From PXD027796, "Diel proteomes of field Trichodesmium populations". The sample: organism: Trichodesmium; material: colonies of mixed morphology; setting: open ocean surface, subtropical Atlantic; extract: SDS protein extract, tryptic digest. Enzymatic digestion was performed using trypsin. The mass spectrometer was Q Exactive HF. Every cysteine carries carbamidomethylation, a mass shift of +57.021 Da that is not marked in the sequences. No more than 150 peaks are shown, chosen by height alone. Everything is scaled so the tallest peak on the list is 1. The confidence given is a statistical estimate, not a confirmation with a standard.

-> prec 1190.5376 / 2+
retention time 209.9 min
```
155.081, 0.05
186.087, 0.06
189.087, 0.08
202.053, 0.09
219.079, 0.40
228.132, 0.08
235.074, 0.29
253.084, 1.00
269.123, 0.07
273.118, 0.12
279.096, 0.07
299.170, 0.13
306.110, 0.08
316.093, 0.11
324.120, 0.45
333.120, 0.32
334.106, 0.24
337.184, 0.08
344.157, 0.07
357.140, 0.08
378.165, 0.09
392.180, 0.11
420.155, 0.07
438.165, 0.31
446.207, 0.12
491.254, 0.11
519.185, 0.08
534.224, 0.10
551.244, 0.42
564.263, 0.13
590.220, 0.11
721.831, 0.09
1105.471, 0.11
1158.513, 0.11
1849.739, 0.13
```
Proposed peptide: DMSGQAATELTAYLDYVINAM[Oxidation]S
How sure: 0.90
Calculated monoisotopic mass: 2379.0610 Da
Explained intensity: 86%
Bond coverage: 8 of 21
Precursor neutral mass: 2379.061 Da
Residues the ladder does not order: D1-S3, G4-Q5, A7-T11, A12-V17, M21-S22
Ions assigned: 186.087 (int. GQ); 189.087 (y2-CH4SO); 219.079 (a2); 228.132 (int. IN); 235.074 (y2-H2O); 253.084 (y2); 273.118 (int. SGQ); 279.096 (int. DY); 299.170 (int. INA); 306.110 (a3); 316.093 (b3-H2O); 324.120 (y3); 333.120 (int. NAM[Oxidation]); 334.106 (b3); 344.157 (int. SGQA); 378.165 (int. DYV); 392.180 (int. YLD); 420.155 (y4-H2O); 438.165 (y4); 446.207 (int. INAM[Oxidation]); 519.185 (b5); 534.224 (y5-NH3); 551.244 (y5); 590.220 (b6); 1105.471 (b11); 1158.513 (b12-H2O)